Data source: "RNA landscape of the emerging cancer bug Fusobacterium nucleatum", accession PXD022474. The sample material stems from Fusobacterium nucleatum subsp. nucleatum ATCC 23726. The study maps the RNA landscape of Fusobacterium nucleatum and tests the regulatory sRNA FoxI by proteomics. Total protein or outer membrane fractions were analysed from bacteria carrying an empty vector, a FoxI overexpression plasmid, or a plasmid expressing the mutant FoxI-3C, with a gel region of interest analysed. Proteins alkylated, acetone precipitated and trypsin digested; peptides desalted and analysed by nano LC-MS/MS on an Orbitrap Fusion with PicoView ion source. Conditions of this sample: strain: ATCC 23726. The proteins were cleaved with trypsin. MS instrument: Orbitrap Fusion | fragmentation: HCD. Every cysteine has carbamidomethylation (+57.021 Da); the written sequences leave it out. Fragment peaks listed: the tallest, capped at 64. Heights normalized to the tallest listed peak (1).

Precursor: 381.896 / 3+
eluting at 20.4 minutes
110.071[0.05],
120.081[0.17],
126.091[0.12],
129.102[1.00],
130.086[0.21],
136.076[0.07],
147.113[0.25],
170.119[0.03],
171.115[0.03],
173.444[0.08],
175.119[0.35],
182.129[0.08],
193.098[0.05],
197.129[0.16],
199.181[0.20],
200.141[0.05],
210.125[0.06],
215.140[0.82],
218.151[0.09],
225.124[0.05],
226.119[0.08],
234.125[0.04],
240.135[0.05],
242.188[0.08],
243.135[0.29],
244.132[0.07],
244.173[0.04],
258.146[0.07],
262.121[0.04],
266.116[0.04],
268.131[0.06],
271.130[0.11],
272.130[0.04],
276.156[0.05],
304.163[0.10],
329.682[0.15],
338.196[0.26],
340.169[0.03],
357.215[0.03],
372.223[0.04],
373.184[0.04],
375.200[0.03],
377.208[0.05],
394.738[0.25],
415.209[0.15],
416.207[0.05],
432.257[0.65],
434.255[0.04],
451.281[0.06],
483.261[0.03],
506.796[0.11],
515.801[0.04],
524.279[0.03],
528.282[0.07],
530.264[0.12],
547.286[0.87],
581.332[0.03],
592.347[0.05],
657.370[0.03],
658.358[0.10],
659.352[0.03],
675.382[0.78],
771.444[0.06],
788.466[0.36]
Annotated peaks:
- y1 +R, 175.119
- y2 +E, 304.163
- y3 +K, 432.257
- y4 +D, 547.286
- y5 +K, 675.382
- y5++, 338.196
- y6 +L, 788.466
- y6++, 394.738
- y7++ +L, 451.281
- y8++ +E, 515.801
- b2 +LE, 243.135
- y4-NH3, 530.264
- y5-H2O, 657.370
- y5-NH3, 658.358
- y5-NH3++, 329.682
- y6-NH3, 771.444
- y8-H2O++, 506.796
- b2-H2O, 225.124
- a2, 215.140
- internal-KE-H2O, 240.135
- internal-LK, 242.188
- internal-KD, 244.132
- internal-KE, 258.146
- internal-LKD, 357.215
- internal-KDK, 372.223
Assignment: LELLKDKER (99%)
Modifications: none; Elemental formula: C50H90N14O16; Calculated monoisotopic mass: 1142.6659 Da; Explained intensity: 60%; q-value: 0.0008; Protein's organism: Fusobacterium nucleatum; Precursor neutral mass: 1142.666 Da; Stretches of unproven order: none